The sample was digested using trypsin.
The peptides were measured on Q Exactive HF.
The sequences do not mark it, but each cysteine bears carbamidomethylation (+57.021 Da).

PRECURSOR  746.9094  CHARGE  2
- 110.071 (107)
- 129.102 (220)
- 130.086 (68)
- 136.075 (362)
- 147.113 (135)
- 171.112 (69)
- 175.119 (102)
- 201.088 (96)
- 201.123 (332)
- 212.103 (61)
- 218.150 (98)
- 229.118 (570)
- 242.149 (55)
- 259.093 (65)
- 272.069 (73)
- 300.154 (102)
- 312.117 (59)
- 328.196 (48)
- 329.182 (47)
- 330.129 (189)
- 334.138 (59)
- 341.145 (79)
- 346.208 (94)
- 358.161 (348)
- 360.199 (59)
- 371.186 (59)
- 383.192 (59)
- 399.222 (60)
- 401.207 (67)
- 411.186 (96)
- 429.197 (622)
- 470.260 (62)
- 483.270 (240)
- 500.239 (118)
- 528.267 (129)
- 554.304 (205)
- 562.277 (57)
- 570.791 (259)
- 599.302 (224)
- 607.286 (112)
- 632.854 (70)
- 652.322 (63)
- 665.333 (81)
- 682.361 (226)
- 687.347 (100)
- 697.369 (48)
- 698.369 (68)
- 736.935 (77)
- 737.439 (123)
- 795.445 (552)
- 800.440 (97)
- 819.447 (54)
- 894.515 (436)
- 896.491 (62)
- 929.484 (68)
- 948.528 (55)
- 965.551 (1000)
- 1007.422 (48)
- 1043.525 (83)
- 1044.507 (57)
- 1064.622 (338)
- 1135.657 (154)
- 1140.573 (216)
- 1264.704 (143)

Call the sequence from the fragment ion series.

Precursor m/z 746.9094 at 2+ works out to 1491.804 Da neutral mass.

y series | from C-terminus | start H2O + H+ (19.018):
y1 147.113: +128.095 = K
y2 218.150: +71.037 = A
y3 346.208: +128.058 = Q
y4 483.270: +137.062 = H
y5 554.304: +71.034 = A
y6 682.361: +128.057 = Q
y7 795.445: +113.084 = L/I
y8 894.515: +99.070 = V
y9 965.551: +71.036 = A
y10 1064.622: +99.071 = V
y11 1135.657: +71.035 = A
y12 1264.704: +129.047 = E
How far from the last y ion to MH+? 228.11 = a gap consistent with D + L/I, or E + V, or M + P

Series: b; read from: N-terminus; start: a proton (1.007):
b2 229.118: +228.111 = a gap consistent with D + L/I, or E + V, or M + P
b3 358.161: +129.043 = E
b4 429.197: +71.036 = A
b5 528.267: +99.070 = V
b6 599.302: +71.035 = A
b7 698.369: +99.067 = V

That gives <gap 228.111>EAVAVLQAHQAK; these steps do not settle the rest. I and L are not distinguished.

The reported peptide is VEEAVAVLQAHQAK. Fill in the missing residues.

- VE: calculated 228.111, observed 228.111
Its calculated mass is 1491.805 Da, and the precursor gives 1491.804.

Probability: 99%
Identified fragments: 147.113 [y1]; 218.150 [y2]; 346.208 [y3]; 483.270 [y4]; 554.304 [y5]; 682.361 [y6]; 795.445 [y7]; 894.515 [y8]; 965.551 [y9]; 1064.622 [y10]; 1135.657 [y11]; 1264.704 [y12]; 632.854 [y12^2+]; 697.369 [y13^2+]; 229.118 [b2]; 358.161 [b3]; 429.197 [b4]; 528.267 [b5]; 599.302 [b6]; 698.369 [b7]; 129.102 [y1-H2O]; 130.086 [y1-NH3]; 328.196 [y3-H2O]; 329.182 [y3-NH3]; 665.333 [y6-NH3]; 948.528 [y9-NH3]; 411.186 [b4-H2O]; 201.123 [a2]; 171.112 [internal AV]; 201.088 [internal EA]; 242.149 [internal LQ]; 259.093 [internal EE]; 300.154 [internal EAV]; 312.117 [internal EEA-H2O]; 330.129 [internal EEA]; 110.071 [Imm-H]
Further peaks fit a co-eluting peptide: STYPNELNNVNAR [z=2] - 175.119 [y1]; 360.199 [y3]; 687.347 [y6]; 800.440 [y7]; 929.484 [y8]; 1043.525 [y9]; 1140.573 [y10]